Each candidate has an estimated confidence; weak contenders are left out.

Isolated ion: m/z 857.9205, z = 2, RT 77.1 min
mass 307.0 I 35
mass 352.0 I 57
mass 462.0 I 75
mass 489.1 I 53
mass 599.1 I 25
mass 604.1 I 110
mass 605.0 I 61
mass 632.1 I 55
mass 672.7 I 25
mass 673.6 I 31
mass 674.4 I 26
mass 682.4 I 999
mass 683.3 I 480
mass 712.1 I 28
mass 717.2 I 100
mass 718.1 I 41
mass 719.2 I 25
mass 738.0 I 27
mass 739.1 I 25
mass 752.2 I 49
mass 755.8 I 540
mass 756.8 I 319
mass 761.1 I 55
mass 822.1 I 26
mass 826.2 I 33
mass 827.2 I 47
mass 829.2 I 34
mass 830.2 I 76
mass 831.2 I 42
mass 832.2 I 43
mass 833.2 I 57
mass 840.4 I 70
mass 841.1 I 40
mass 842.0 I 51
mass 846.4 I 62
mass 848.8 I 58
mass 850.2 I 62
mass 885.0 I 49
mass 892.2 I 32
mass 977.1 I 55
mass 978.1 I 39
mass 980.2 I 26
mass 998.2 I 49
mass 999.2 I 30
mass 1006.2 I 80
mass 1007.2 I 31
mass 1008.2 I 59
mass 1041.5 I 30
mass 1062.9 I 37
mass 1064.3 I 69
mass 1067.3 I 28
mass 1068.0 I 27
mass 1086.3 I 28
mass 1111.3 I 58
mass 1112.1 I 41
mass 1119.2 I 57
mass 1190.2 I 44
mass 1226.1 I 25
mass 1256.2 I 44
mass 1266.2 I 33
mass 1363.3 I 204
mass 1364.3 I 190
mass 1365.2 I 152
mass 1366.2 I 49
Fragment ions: y5 = 604.1, y6 = 717.2, y7 = 830.2, y9 = 1064.3, y12 = 1363.3, y12^2+ = 682.4, y13^2+ = 755.8, y14^2+ = 829.2, b3 = 352.0, b7 = 738.0, b9 = 998.2, b10 = 1111.3, b9-18 = 980.2, prec-18^2+ = 848.8, y6 M+1 = 718.1, y7 M+1 = 831.2, b9 M+1 = 999.2, b10 M+1 = 1112.1, y12 M+1 = 1364.3
Possible identities:
1) GFFPSDSFLLDNVEK [99%]
PTMs: none | Elemental formula: C80H115N17O25 | Precursor error: +0.8 ppm | Matched intensity: 50% | Bonds covered: 8 of 14 | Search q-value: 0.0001 | Precursor neutral mass: 1713.826 Da

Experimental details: Digestion protease: trypsin. Spectra were acquired by CID fragmentation. Fragment masses are of low resolution, good to about 0.5 m/z.